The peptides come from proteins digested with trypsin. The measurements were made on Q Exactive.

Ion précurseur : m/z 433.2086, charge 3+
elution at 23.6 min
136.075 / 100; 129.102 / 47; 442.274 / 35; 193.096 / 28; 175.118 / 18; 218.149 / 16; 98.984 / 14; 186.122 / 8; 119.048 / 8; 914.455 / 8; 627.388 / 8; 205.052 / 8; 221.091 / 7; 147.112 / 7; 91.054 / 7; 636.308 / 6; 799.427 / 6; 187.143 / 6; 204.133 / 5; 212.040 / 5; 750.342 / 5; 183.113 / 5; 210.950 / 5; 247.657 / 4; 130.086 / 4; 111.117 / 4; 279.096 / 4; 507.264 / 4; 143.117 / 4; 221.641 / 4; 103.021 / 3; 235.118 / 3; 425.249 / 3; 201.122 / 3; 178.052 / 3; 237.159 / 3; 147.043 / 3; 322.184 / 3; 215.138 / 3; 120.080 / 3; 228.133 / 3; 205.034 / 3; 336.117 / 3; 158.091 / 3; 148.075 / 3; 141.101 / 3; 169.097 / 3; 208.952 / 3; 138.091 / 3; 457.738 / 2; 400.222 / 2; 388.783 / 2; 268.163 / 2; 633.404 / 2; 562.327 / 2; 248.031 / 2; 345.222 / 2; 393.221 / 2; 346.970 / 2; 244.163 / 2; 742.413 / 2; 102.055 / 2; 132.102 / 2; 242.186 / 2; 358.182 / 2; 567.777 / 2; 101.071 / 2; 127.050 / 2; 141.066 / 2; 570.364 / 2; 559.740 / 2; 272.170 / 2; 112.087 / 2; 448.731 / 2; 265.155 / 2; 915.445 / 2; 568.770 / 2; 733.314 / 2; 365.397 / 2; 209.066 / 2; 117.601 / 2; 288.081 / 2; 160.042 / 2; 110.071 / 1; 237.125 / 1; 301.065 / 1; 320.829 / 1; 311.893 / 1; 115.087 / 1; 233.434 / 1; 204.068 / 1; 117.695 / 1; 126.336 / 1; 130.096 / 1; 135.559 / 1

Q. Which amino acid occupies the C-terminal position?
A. Arginine (R).

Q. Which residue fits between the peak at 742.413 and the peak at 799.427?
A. The interval measures 57.014 and matches glycine (G), residue mass 57.021.

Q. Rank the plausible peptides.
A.
- YGYDGDGKPAVR (prob. 0.99)

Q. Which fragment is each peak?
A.
y_1 175.12
y_3 345.22
y_4 442.27
y_4^2 221.64
y_5 570.36
y_6 627.39
y_7 742.41
y_8 799.43
y_8^2 400.22
y_9 914.46
y_9^2 457.74
y_11^2 567.78
b_2 221.09
y_1-NH3 158.09
y_4-NH3 425.25
y_9-H2O^2 448.73
a_2 193.10
internal PA-CO 141.10
internal PA 169.10
internal GK 186.12
internal PAV 268.16
internal YD 279.10
internal DGD 288.08
internal GYD 336.12
immonium R-NH3 112.09
immonium Y 136.08
Apparently also in the isolation window: LNENAFR (2+, m/z 432.22): b_2 228.13, y_2 322.18, y_3 393.22, y_4 507.26, y_5 636.31, y_6 750.34